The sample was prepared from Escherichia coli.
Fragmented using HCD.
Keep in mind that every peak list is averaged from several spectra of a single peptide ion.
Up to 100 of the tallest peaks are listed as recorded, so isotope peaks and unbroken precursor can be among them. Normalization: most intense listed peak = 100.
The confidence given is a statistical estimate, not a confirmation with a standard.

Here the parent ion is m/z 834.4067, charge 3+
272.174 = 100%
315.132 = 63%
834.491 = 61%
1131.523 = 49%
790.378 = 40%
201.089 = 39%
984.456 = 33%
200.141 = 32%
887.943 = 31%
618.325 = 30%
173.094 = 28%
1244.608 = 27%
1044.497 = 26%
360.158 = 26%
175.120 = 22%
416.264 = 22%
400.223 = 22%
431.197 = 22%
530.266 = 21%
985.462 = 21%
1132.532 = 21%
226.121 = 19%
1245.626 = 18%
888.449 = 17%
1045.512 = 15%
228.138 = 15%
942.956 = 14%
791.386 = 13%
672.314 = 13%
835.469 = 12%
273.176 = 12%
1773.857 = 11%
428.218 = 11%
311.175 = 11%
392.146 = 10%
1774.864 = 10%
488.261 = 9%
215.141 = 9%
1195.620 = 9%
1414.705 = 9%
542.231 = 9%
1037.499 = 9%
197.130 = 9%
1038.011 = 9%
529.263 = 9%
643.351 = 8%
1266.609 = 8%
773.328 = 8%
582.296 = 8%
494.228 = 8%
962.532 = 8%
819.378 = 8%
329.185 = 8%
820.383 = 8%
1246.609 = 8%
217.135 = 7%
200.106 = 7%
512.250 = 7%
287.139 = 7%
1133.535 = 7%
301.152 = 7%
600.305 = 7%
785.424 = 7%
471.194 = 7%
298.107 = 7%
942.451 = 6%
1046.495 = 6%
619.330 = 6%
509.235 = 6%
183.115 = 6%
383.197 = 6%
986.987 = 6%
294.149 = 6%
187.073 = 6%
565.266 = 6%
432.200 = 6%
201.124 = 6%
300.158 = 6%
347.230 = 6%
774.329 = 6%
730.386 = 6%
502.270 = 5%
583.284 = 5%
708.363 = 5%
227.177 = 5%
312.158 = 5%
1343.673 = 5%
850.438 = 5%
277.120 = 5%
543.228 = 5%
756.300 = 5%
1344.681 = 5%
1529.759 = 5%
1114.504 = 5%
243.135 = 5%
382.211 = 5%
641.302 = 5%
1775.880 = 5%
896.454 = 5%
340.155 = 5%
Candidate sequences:
1) AENITAQPFDAVIFH[+57.0215]GDSDQLR (near certain)
Modifications: carbamidomethylation on H15; Monoisotopic mass: 2500.1983 Da; Intensity explained: 61%; Bonds covered: 16 of 21
Ion assignments: 175.12 [y1], 416.26 [y3], 618.33 [y5], 790.38 [y7], 984.46 [y8], 1131.52 [y9], 1244.61 [y10], 1343.67 [y11], 1414.71 [y12], 1529.76 [y13], 1773.86 [y15], 986.99 [y17++], 1037.50 [y18++], 201.09 [b2], 315.13 [b3], 428.22 [b4], 529.26 [b5], 600.31 [b6], 942.45 [b17++], 301.15 [y5-NH3++], 1114.50 [y9-NH3], 942.96 [y16-NH3++], 298.11 [b3-NH3], 512.25 [b5-NH3], 582.30 [b6-H2O], 583.28 [b6-NH3], 173.09 [a2], 287.14 [a3], 400.22 [a4], 187.07 [internal-DA], 197.13 [internal-IT-H2O], 200.11 [internal-AQ], 200.14 [internal-NI-CO], 215.14 [internal-IT], 226.12 [internal-QP], 228.14 [internal-NI], 311.18 [internal-NIT-H2O], 329.19 [internal-NIT], 360.16 [internal-PFD], 431.20 [internal-PFDA], 530.27 [internal-PFDAV], 643.35 [internal-PFDAVI], 432.20 [internal-PFDA 13C], 619.33 [y5 13C], 791.39 [y7 13C], 985.46 [y8 13C], 1038.01 [y18++ 13C], 1132.53 [y9 13C], 1133.54 [y9 13C2], 1245.63 [y10 13C], 1246.61 [y10 13C2], 1344.68 [y11 13C], 1774.86 [y15 13C], 1775.88 [y15 13C2]